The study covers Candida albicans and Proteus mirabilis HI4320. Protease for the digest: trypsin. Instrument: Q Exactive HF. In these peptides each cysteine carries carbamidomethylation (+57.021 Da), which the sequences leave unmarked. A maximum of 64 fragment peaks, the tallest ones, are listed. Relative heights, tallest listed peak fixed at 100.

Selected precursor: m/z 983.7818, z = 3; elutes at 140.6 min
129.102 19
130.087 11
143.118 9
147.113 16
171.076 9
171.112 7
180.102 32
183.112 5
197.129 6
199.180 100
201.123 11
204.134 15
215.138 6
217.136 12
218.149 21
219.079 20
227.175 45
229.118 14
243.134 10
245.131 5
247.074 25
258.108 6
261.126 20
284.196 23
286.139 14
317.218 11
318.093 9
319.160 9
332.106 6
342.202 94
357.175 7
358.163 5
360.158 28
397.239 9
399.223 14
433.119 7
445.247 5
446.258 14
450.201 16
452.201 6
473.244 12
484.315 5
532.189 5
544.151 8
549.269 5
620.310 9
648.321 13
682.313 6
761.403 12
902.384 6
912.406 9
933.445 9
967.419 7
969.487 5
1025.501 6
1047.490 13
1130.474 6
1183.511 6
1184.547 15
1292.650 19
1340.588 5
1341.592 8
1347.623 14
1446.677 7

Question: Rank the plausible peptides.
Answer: LIDMLEDSDDVQEVYHNGDISDEVAK [0.99]

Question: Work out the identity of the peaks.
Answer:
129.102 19 y1-H2O
130.087 11 y1-NH3
143.118 9 int. VA-CO
147.113 16 y1
171.076 9 ?
171.112 7 int. VA
180.102 32 ?
183.112 5 ?
197.129 6 ?
199.180 100 a2
201.123 11 y2-NH3
204.134 15 ?
215.138 6 int. LE-CO
217.136 12 int. ML-CO
218.149 21 y2
219.079 20 int. DM-CO
227.175 45 b2
229.118 14 int. ID
243.134 10 int. LE
245.131 5 int. ML
247.074 25 int. DM
258.108 6 int. QE
261.126 20 ?
284.196 23 ?
286.139 14 int. GDI
317.218 11 y3
318.093 9 int. DSD
319.160 9 ?
332.106 6 int. EDS
342.202 94 b3
357.175 7 int. VQE
358.163 5 int. LED
360.158 28 int. IDM
397.239 9 ?
399.223 14 ?
433.119 7 int. DSDD
445.247 5 a4
446.258 14 y4
450.201 16 ?
452.201 6 ?
473.244 12 b4
484.315 5 ?
532.189 5 ?
544.151 8 ?
549.269 5 ?
620.310 9 ?
648.321 13 y6
682.313 6 ?
761.403 12 y7
902.384 6 ?
912.406 9 ?
933.445 9 y9
967.419 7 ?
969.487 5 ?
1025.501 6 ?
1047.490 13 y10
1130.474 6 ?
1183.511 6 ?
1184.547 15 y11
1292.650 19 ?
1340.588 5 ?
1341.592 8 ?
1347.623 14 y12
1446.677 7 y13
Likely also present: IIGIDLGTTNSCVAVMDGK (2+), giving 204.134 y2, 284.196 b3, 319.160 y3, 450.201 y4, 549.269 y5, 620.310 y6